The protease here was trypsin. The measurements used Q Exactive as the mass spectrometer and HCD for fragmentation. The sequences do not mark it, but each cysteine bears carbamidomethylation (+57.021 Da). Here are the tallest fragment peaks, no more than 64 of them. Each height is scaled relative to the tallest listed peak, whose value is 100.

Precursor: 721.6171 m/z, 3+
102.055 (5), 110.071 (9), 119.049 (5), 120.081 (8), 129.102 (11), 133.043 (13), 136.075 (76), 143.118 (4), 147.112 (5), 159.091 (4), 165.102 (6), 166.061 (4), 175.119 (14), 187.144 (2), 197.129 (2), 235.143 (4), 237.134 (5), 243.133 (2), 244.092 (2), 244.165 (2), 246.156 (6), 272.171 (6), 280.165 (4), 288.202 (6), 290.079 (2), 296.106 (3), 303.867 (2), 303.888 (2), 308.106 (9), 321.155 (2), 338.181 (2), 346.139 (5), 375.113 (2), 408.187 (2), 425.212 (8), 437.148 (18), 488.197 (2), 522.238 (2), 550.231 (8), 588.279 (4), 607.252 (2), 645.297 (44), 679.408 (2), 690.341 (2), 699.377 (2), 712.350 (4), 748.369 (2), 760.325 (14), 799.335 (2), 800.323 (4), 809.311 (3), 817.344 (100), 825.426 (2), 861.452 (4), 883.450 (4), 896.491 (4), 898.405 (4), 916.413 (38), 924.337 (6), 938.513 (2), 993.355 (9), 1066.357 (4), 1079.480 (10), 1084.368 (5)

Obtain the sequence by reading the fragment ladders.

For the precursor at m/z 721.6171 in charge state 3+, the neutral mass is 2161.829 Da.

Beginning at water plus a proton (19.018), read the y ions from the C-terminus:
y1 175.119: +156.101 = R
y2 338.181: +163.062 = Y
y3 425.212: +87.031 = S
y4 588.279: +163.067 = Y
y5 645.297: +57.018 = G
y6 760.325: +115.028 = D
y7 817.344: +57.019 = G
y8 916.413: +99.069 = V
y9 1079.480: +163.067 = Y
Interval from the last y ion to the full peptide (MH+): 1083.36 = a gap, left open

Here is the b series, read from the N-terminus and starting from a proton (1.007):
b2 308.106: +307.099 = a mass that would fit C(+57.02) + F
b3 437.148: +129.042 = E
b4 550.231: +113.083 = L/I
b5 607.252: +57.021 = G
b7 809.311: +202.059 = a mass that would fit A + M, or D + S
b8 924.337: +115.026 = D
b9 1084.368: +160.031 = C(+57.02)

From these steps alone: [307.099]ELG[202.059]DCYVGDGYSYR. L = Leu or Ile.

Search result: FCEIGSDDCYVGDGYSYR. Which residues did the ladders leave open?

- FC(+57.02): calculated 307.099, observed 307.099
- SD: calculated 202.059, observed 202.059
Calculated mass 2161.836 Da; observed 2161.829 Da.

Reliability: 0.99
Peak labels:
m/z 175.12: y1
m/z 338.18: y2
m/z 425.21: y3
m/z 588.28: y4
m/z 645.30: y5
m/z 760.33: y6
m/z 817.34: y7
m/z 916.41: y8
m/z 1079.48: y9
m/z 308.11: b2
m/z 437.15: b3
m/z 550.23: b4
m/z 607.25: b5
m/z 809.31: b7
m/z 924.34: b8
m/z 1084.37: b9
m/z 321.16: y2-17
m/z 408.19: y3-17
m/z 799.34: y7-18
m/z 800.32: y7-17
m/z 898.41: y8-18
m/z 1066.36: b9-18
m/z 522.24: a4
m/z 243.13: internal EI
m/z 290.08: internal CE
m/z 375.11: internal GSDD
m/z 102.06: imm(E)
m/z 120.08: imm(F)
m/z 133.04: imm(C(cam))
m/z 136.08: imm(Y)